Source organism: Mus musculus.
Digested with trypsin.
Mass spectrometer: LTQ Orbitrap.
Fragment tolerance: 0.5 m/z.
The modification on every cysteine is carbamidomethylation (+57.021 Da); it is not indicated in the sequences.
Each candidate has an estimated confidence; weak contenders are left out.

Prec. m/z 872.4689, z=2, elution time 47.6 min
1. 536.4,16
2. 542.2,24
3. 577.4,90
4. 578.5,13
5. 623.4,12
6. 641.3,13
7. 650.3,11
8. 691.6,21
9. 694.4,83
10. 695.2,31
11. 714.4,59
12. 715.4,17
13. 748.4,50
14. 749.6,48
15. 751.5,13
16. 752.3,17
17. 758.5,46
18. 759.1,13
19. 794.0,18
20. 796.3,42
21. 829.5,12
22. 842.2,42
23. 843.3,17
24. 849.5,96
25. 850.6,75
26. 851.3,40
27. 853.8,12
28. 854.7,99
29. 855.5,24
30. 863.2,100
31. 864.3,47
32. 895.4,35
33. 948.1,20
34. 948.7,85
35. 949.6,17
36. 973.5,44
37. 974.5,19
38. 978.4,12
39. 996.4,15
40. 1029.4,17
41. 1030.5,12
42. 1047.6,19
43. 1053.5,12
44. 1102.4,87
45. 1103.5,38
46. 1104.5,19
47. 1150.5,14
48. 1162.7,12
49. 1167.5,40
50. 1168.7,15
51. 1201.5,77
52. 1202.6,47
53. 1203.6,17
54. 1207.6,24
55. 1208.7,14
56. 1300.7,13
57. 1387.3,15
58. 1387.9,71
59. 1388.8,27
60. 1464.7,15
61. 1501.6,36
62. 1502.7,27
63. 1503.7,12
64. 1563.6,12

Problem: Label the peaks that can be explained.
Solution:
y5: 577.4
y6 +N: 691.6
y7 +G: 748.4
y8 +T: 849.5
y9 +V: 948.7
y10 +V: 1047.6
y11 +D: 1162.7
y13 +PQ: 1387.9
y13 2+: 694.4
y14 2+ +Q: 758.5
b7: 796.3
b8 +V: 895.4
b9 +T: 996.4
b10 +G: 1053.5
b11 +N: 1167.5
b14 +PTV: 1464.7
b9-H2O: 978.4
b11-NH3: 1150.5
precursor-H2O 2+: 863.2
y5 M+1: 578.5
y9 M+1: 949.6
y13 M+1: 1388.8

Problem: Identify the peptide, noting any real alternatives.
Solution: {"VEQPQDVVTGNPTVVR[Label:13C(6)]": 0.99}

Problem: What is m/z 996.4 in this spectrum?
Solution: m/z 996.4 is b9: the first 9 residues (VEQPQDVVT), charge 1+.

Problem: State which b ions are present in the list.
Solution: b7, b8, b9, b10, b11 and b14.

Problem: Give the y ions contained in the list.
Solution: y5, y6, y7, y8, y9, y10, y11, y13 and y14.

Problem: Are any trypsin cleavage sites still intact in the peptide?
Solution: No missed cleavages.